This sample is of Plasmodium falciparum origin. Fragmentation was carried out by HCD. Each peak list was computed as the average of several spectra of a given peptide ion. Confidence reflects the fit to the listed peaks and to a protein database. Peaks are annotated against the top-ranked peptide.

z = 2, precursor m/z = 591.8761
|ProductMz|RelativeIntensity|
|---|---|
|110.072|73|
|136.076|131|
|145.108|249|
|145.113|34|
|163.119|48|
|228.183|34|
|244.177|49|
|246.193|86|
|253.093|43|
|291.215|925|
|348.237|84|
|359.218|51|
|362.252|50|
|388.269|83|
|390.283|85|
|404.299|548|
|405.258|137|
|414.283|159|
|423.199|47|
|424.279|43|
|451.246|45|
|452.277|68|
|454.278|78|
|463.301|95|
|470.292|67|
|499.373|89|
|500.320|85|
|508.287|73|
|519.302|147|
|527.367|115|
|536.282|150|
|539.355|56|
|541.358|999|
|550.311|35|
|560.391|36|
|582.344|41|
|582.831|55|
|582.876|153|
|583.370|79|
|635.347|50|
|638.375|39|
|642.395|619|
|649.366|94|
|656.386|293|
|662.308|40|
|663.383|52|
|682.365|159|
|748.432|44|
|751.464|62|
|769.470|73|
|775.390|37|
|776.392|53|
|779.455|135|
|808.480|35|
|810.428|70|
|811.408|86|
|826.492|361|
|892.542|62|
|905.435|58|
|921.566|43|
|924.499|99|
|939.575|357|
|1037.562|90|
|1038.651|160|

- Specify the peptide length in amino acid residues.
  Residue count: 8.

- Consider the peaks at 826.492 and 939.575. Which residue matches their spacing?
  Subtraction gives 113.083, which matches the residue mass of leucine or isoleucine (L/I) (113.084).

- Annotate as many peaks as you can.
  H immonium	110.072
tag ion	145.108
b(1)	244.177
int(DH)	253.093
y(1)	291.215
y(2)	404.299
b(3)	414.283
int(GIDH)	423.199
y(7)^2	470.292
a(4)	499.373
b(4)	527.367
y(3)	541.358
precursor-H2O^2	582.876
precursor-H2O^2 M+1	583.370
y(4)-H2O	638.375
b(5)	642.395
y(4)	656.386
y(5)-H2O	751.464
y(5)	769.470
b(6)	779.455
y(6)-H2O	808.480
y(6)	826.492
b(7)	892.542
y(7)-H2O	921.566
y(7)	939.575

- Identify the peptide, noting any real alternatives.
  (itraq4)-VIGIDHIK(itraq4)
Chance of being right: 99%

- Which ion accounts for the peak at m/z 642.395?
  m/z 642.395: b(5), the first 5 residues (VIGID), charge 1+.

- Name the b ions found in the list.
  b1, b3, b4, b5, b6 and b7.